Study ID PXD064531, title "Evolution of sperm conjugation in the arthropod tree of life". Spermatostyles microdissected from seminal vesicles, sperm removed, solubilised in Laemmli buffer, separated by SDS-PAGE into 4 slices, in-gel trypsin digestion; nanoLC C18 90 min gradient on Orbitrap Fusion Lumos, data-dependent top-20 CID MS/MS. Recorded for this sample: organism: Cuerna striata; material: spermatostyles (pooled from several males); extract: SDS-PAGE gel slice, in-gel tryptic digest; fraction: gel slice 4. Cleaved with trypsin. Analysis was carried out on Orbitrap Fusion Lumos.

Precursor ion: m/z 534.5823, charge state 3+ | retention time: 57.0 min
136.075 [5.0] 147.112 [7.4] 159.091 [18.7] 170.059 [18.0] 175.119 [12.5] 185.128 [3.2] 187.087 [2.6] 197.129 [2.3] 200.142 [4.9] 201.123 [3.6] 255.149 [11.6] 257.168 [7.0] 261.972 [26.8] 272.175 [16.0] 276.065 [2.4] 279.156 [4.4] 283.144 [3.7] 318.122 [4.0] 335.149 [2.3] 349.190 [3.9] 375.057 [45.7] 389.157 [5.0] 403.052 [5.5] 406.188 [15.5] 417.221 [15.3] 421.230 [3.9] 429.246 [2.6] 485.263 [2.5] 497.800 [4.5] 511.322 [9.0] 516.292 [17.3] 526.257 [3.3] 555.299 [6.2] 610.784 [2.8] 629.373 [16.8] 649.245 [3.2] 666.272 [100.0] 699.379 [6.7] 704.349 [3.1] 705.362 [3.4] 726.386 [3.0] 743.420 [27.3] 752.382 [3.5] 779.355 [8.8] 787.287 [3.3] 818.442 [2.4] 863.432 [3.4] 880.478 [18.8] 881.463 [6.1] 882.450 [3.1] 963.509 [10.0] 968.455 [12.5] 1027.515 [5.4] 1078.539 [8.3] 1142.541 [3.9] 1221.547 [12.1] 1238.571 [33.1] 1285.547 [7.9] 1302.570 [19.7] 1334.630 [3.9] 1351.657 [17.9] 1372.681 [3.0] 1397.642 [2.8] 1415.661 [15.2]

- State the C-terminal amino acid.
  R = arginine.

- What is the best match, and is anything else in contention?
  WLC[+57.0215]DM[+15.9949]HNLVNQR [near certain, 99%]

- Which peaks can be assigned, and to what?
  y10-CH4SO+ at 1238.57 | y6+ at 743.42 | y10+ at 1302.57 | y7+ at 880.48 | Imm-W at 159.09 | y11-CH4SO+ at 1351.66 | y4+ at 516.29 | y5+ at 629.37 | a2+ at 272.18 | y3+ at 417.22 | y11+ at 1415.66 | y1+ at 175.12 | y8-CH4SO+ at 963.51 | y9-CH4SO+ at 1078.54 | y10-NH3+ at 1285.55 | y8+ at 1027.52 | y9+ at 1142.54 | y6-NH3+ at 726.39 | y11-H2O+ at 1397.64

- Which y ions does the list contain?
  y1, y3, y4, y5, y6, y7, y8, y9, y10 and y11.

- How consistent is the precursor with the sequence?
  Computed m/z 534.5819, giving +0.8 ppm error.

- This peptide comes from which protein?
  Sulfhydryl oxidase (g.17707, A0A1B6FVG7, Cuerna arida), residues 132 to 143 (shared; other genes: 1).

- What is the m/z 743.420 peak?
  The identity of the m/z 743.420 peak is y6+: the last 6 residues (NLVNQR), charge 1+.